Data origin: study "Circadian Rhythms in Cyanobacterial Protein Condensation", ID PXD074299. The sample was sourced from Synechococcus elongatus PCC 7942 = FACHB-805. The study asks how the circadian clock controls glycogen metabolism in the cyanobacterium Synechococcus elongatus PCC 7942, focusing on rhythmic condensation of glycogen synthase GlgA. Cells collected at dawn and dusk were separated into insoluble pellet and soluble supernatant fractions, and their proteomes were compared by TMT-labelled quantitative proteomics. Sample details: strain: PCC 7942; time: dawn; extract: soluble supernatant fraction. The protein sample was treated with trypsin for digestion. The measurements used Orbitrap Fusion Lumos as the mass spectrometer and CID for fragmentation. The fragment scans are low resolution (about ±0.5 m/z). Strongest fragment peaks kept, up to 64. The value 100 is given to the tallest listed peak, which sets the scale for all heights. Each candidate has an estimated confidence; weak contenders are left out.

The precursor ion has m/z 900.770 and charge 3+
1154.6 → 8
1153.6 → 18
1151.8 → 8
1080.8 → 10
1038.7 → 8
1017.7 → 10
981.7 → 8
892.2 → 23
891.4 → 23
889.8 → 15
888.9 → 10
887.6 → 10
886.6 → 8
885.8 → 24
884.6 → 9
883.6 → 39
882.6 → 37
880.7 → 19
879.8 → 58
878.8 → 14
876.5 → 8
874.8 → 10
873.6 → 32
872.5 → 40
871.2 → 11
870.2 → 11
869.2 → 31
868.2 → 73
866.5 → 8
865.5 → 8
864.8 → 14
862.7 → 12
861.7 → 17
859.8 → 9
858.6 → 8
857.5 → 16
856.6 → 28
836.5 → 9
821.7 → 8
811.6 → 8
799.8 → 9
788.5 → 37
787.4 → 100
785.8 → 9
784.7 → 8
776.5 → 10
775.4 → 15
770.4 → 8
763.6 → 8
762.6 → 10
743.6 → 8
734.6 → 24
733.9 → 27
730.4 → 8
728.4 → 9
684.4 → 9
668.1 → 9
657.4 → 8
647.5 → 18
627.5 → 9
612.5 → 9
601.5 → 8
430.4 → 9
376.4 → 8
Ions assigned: 612.5: y5; 775.4: y6; 1017.7: y8; 762.6: b4; 861.7: b5; 785.8: b11++; 1080.8: b16++
Best candidate: [+229.1629]-YQLQVC[+57.0215]ESGEM[+15.9949]LLEYAQTHR
Confidence: fairly high
PTMs: a TMT 6/10/11-plex tag on the N-terminus, carbamidomethylation on C6 and oxidation on M11 | Chemical formula: C113[13C]4H183N30[15N]O38S2 | Theoretical neutral mass: 2699.2886 Da | Explained intensity: 7% | Measured neutral mass: 2699.288 Da